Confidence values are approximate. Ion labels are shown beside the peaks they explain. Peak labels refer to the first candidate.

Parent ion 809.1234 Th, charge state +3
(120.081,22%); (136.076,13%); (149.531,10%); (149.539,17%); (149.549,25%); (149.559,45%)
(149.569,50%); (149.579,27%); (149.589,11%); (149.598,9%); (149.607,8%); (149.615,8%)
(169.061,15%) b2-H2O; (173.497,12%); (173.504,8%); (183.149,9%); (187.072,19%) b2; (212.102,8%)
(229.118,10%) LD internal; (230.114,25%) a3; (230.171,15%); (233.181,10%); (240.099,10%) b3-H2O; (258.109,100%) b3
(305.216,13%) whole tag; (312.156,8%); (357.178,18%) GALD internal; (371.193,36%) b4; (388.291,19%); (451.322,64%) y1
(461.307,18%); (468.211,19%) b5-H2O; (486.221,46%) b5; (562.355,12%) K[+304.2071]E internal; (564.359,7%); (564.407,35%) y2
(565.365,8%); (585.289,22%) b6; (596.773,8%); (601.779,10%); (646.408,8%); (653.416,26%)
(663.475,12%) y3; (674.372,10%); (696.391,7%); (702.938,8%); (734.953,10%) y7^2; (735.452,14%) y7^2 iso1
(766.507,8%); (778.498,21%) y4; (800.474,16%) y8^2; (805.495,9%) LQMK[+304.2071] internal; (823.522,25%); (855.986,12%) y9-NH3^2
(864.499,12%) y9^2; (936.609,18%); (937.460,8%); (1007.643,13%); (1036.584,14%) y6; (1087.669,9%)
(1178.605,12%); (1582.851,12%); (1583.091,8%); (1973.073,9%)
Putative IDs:
* [+42.0106]-SGALDVLQMK[+304.2071]EEDVLK[+304.2071] | 99%
Modified residues: acetylation on the N-terminus, a TMTpro tag on K10 and a TMTpro tag on K16
Molecular formula: C94[13C]14H183N21[15N]4O34S
Theoretical neutral mass: 2424.3431 Da
Mass error: +2.2 ppm
Matched intensity: 50%
Backbone bonds with an ion: 13 of 15
Species: Mus musculus
Order not fixed by the main ion series: S1-G2

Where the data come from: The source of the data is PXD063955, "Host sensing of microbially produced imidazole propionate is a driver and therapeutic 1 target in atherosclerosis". The origin of the sample is Mus musculus. Digest: trypsin. MS/MS on Orbitrap Fusion, fragmentation by HCD.